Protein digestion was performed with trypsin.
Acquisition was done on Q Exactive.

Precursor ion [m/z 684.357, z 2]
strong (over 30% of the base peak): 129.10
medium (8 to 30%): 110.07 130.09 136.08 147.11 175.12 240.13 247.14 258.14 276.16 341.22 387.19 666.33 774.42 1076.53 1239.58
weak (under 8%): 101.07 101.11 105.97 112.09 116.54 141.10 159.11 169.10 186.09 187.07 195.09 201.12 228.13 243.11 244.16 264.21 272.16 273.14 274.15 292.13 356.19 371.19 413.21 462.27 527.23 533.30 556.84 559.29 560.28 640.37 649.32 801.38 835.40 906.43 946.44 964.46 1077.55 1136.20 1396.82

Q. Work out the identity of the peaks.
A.
  147.11 y1 +K
  276.16 y2 +E
  533.30 y4 +KE
  906.43 y7 +NQM
  1076.53 y9 +GL
  1239.58 y10 +Y
  462.27 b4
  835.40 b7 +NQM
  129.10 y1-H2O
  130.09 y1-NH3
  258.14 y2-H2O
  387.19 y3-H2O
  274.15 b2-H2O
  559.29 b5-NH3
  101.11 a1
  356.19 LNQ internal
  413.21 GLNQ internal
  101.07 imm. Q
  136.08 imm. Y

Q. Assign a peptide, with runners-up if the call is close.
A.
1. KYGLNQMKEEK (confidence 0.99)

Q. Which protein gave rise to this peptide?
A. Plasma membrane ATPase (pma-1, P07038), residues 99 to 109.

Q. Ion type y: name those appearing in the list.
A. y1, y2, y4, y7, y9 and y10.